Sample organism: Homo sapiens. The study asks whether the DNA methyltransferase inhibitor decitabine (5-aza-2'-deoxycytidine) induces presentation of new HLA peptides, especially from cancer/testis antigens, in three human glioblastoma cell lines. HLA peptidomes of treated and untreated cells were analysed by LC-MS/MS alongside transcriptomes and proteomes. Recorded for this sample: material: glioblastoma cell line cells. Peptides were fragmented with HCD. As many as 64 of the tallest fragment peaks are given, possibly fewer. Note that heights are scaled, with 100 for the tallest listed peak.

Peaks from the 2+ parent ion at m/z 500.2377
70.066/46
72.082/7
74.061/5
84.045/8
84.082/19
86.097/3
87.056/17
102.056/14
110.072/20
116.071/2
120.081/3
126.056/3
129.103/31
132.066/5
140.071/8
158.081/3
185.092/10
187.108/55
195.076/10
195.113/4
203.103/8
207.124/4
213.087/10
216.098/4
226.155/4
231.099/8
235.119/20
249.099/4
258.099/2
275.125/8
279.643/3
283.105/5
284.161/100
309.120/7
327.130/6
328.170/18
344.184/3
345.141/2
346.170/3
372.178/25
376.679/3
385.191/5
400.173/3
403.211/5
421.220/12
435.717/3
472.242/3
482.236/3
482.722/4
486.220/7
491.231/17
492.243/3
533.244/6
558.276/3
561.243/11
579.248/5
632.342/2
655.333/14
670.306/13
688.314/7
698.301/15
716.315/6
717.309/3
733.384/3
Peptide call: ETNPHHPPA, very high, 99%
Modified residues: none
Explained intensity: 74%
Protein: Pre-mRNA-processing factor 6 (PRPF6, O94906)
Location: 303-311
Organism: Homo sapiens
Order not shown by the fragments: P8-A9
Explained peaks: {"187.11": "y2", "284.16": "y3", "421.22": "y4", "558.28": "y5", "279.64": "y5^2", "655.33": "y6", "328.17": "y6^2", "385.19": "y7^2", "435.72": "y8^2", "231.10": "b2", "345.14": "b3", "579.25": "b5", "716.32": "b6", "403.21": "y4-H2O", "376.68": "y7-NH3^2", "213.09": "b2-H2O", "327.13": "b3-H2O", "561.24": "b5-H2O", "698.30": "b6-H2O", "102.06": "a1", "203.10": "a2", "688.31": "a6", "491.23": "precursor-H2O^2", "195.11": "internal PP", "207.12": "internal PH-CO", "216.10": "internal TN", "235.12": "internal PH", "275.13": "internal HH", "372.18": "internal PHH", "486.22": "internal NPHH", "70.07": "Imm-P", "74.06": "Imm-T", "84.05": "Imm-E-H2O", "87.06": "Imm-N", "110.07": "Imm-H"}